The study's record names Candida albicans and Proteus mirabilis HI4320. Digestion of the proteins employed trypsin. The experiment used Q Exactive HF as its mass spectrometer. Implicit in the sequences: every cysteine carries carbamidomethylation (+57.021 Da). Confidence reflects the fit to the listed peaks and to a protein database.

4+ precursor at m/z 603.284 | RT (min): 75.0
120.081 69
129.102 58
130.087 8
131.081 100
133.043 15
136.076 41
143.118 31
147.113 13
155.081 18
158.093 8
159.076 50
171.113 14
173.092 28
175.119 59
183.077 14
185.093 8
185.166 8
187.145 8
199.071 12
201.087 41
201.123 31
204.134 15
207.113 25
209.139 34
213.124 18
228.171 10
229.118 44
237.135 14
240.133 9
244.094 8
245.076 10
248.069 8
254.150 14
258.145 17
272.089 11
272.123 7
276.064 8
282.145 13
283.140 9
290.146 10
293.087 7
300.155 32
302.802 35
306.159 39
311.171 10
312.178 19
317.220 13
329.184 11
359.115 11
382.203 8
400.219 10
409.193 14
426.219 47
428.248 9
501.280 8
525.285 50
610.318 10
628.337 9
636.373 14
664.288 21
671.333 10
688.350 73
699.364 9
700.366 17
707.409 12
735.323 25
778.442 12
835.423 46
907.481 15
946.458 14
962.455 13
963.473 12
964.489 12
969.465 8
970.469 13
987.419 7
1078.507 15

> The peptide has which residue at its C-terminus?
Arginine, R.

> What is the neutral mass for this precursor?
2409.107 Da, from (m/z − 1.00728) × 4.

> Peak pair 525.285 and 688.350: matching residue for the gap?
The two peaks differ by 163.065; this matches tyrosine (Y), residue mass 163.063.

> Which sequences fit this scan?
SAVEAVKEAAESCDQFYVNHR
Confidence: near certain, 99%
Not ruled out: nothing close

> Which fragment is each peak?
imm. F (120.081), a2 (131.081), imm. C(cam) (133.043), imm. Y (136.076), int. AV-CO (143.118), y1-NH3 (158.093), b2 (159.076), int. AV (171.113), int. EA-CO (173.092), y1 (175.119), int. EA-H2O (183.077), int. EA (201.087), int. VE-CO (201.123), int. VK (228.171), int. VE (229.118), b3-H2O (240.133), int. DQ (244.094), int. SC (248.069), b3 (258.145), int. EAA (272.123), int. CD (276.064), int. AVE-H2O (282.145), int. AVE (300.155), int. KEA-H2O (311.171), y2 (312.178), int. KEA (329.184), int. KEAA (400.219), y3-NH3 (409.193), y3 (426.219), int. EAVK (428.248), y4 (525.285), y5-NH3 (671.333), y5 (688.350), y6 (835.423), y7-NH3 (946.458), y7 (963.473), y8 (1078.507)

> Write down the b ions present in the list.
b2 and b3.